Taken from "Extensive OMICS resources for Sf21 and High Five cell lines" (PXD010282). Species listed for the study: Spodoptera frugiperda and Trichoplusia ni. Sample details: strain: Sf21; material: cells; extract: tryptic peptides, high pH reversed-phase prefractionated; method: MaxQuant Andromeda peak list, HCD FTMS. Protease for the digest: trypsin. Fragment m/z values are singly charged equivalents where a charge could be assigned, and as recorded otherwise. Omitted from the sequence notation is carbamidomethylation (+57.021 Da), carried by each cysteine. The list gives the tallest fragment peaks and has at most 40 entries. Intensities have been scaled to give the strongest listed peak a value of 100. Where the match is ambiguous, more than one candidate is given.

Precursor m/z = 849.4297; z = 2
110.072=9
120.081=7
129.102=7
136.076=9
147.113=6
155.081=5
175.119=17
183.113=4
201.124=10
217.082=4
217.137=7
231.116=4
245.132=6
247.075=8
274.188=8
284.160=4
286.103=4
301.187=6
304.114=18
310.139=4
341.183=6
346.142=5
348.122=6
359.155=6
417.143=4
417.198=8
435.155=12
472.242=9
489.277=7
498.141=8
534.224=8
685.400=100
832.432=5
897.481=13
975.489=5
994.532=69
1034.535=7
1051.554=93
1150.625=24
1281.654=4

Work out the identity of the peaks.
685.400 (y(6)) | 1051.554 (y(10)) | 994.532 (y(9)) | 1150.625 (y(11)) | 304.114 (internal STD) | 175.119 (y(1)) | 897.481 (y(8)) | 435.155 (internal STDM) | 201.124 (b(2)) | 417.198 (b(4)) | 247.075 (internal DM) | 489.277 (y(4)) | 1034.535 (y(10)-NH3) | 348.122 (internal TDM) | 346.142 (internal DMV) | 155.081 (internal GP) | 286.103 (internal STD-H2O) | 217.082 (internal TD) | 284.160 (b(3)-H2O) | 1281.654 (y(12)) | 310.139 (internal PPD) | 231.116 (internal MV) | 183.113 (b(2)-H2O)

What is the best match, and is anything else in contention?
ISTDMVGPPDPVSNLR
Conf.: very high
Other possibilities: none found